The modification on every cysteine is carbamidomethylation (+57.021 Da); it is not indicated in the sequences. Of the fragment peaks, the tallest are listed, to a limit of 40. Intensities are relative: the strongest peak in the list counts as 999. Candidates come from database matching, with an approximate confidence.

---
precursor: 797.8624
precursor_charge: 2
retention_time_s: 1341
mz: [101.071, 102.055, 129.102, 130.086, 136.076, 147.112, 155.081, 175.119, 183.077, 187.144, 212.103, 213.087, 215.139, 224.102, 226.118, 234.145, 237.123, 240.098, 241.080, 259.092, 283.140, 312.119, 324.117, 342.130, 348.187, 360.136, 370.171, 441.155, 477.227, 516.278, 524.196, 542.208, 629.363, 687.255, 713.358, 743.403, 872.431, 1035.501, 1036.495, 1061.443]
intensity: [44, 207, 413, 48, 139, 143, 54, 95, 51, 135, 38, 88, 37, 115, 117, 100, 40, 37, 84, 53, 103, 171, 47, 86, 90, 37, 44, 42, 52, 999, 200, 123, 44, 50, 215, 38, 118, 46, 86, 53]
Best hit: Q(deam)AEETYENIPGQSK - 95%
Precursor error: -3.5 ppm; Bond coverage: 6 of 13; Protein: Importin-5 (IPO5, O00410); Protein's organism: Homo sapiens
Ions assigned: 101.071 is immonium Q; 102.055 is a1; 129.102 is y1-H2O; 130.086 is y1-NH3; 136.076 is immonium Y; 147.112 is y1; 155.081 is int PG; 183.077 is b2-H2O; 234.145 is y2; 241.080 is int EE-H2O; 259.092 is int EE; 283.140 is int PGQ; 312.119 is b3-H2O; 370.171 is int PGQS; 441.155 is b4-H2O; 516.278 is y5; 542.208 is b5-H2O; 629.363 is y6; 743.403 is y7; 1035.501 is y9; 1061.443 is b9-H2O

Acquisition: Organism(s): Homo sapiens. The sample: run type: fraction series; material: post-mortem brain tissue; clinical group: dementia; fraction: ERLIC fraction 16. Protease for the digest: trypsin. Ions fragmented via HCD.